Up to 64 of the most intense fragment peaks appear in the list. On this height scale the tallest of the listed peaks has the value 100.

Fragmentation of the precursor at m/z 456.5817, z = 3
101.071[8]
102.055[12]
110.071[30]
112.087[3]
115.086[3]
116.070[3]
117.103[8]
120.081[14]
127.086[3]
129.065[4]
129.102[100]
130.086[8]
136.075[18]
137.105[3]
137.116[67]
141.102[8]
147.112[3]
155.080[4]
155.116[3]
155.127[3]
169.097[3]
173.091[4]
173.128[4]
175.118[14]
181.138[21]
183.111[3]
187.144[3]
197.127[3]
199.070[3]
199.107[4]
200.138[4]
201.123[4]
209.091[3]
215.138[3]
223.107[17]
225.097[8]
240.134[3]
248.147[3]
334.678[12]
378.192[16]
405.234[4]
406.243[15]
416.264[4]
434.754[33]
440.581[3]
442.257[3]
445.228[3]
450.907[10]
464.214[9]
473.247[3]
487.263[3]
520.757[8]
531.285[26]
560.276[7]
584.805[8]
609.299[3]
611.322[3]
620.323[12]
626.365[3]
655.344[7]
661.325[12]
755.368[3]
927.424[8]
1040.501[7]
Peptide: KAKLGDSHDLQR
Certainty: high
Elemental formula: C57H98N20O19 | Matched intensity: 29% | Cleavages seen: 9 of 11 | Protein: Spectrin alpha chain, non-erythrocytic 1 (SPTAN1, Q13813) | Taxon: Homo sapiens
Fragment matches: 175.118 (y1); 416.264 (y3); 531.285 (y4); 334.678 (y5^2+); 378.192 (y6^2+); 927.424 (y8); 464.214 (y8^2+); 1040.501 (y9); 520.757 (y9^2+); 584.805 (y10^2+); 620.323 (y11^2+); 200.138 (b2); 611.322 (y11-H2O^2+); 183.111 (b2-NH3); 450.907 (precursor-NH3^3+); 101.071 (imm. Q); 110.071 (imm. H); 112.087 (imm. R-NH3)

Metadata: Sample from Homo sapiens. Recorded for this sample: material: cell lysate; method: SILAC, Q Exactive; silac pair: MCF-10A vs MCF-7. Digest: trypsin. Fragmentation used: HCD.